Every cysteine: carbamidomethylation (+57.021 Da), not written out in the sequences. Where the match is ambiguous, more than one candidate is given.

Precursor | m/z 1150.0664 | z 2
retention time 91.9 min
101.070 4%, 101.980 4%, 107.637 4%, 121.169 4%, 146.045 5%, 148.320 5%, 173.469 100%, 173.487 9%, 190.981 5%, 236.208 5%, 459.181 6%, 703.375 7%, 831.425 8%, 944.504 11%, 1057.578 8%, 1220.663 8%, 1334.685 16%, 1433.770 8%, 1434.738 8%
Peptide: SGQGSSQSFVNYLLQANLTER
Estimated confidence: probable
Calculated mass: 2298.1240 Da; Precursor mass error: -2.5 ppm; Explained intensity: 31%; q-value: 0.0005
Ions assigned: 703.38 is y6; 831.43 is y7; 944.50 is y8; 1057.58 is y9; 1220.66 is y10; 1334.69 is y11; 1433.77 is y12; 101.07 is immonium Q

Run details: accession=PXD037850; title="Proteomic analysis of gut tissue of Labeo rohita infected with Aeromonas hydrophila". This one is from Labeo rohita. Recorded for this sample: material: intestine tissue; treatment: vehicle (PBS injection); time: 48 hours post infection. The proteins were cleaved with trypsin. Instrument: Orbitrap Fusion; fragmentation: HCD.